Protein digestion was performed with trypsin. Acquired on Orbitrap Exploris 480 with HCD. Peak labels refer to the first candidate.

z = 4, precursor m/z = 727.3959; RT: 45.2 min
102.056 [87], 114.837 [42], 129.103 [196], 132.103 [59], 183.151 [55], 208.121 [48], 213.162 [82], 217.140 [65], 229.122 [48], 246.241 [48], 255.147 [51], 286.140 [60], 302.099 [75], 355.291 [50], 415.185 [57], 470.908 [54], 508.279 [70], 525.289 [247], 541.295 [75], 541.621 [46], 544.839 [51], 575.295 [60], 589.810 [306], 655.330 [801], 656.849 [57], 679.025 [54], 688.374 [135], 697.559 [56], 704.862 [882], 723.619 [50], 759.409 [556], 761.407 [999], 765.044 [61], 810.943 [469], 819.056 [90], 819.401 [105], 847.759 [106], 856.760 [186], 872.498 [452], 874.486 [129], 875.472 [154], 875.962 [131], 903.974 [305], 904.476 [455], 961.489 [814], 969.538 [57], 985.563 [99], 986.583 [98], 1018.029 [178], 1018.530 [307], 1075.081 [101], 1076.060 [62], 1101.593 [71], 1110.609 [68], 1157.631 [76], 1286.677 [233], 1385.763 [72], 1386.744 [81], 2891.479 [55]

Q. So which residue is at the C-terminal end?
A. R, that is, arginine.

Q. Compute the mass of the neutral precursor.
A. It is 2905.554 Da, since (m/z − 1.00728) × 4 gives that value.

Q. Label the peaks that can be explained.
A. 761.407 -> y(14)(2+), 704.862 -> y(13)(2+), 961.489 -> y(18)(2+), 655.330 -> y(12)(2+), 759.409 -> b(7), 810.943 -> y(15)(2+), 904.476 -> y(17)(2+) isotope, 872.498 -> b(8), 1018.530 -> y(19)(2+) isotope, 589.810 -> y(11)(2+), 903.974 -> y(17)(2+), 525.289 -> y(10)(2+), 1286.677 -> b(12), 1018.029 -> y(19)(2+), 875.472 -> y(16)(2+), 688.374 -> b(6), 102.056 -> immonium E, 213.162 -> internal-VL, 1157.631 -> b(11), 302.099 -> internal-DGE, 575.295 -> b(5), 286.140 -> internal-LDG, 415.185 -> internal-LDGE, 679.025 -> y(19)(3+), 255.147 -> y(2)-NH3, 229.122 -> internal-LD

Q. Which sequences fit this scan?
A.
1. KLSDMLALLDGEVLVMEGGREHAVAPR (probable)

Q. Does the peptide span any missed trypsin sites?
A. The sequence shows 2: after K1 and R20.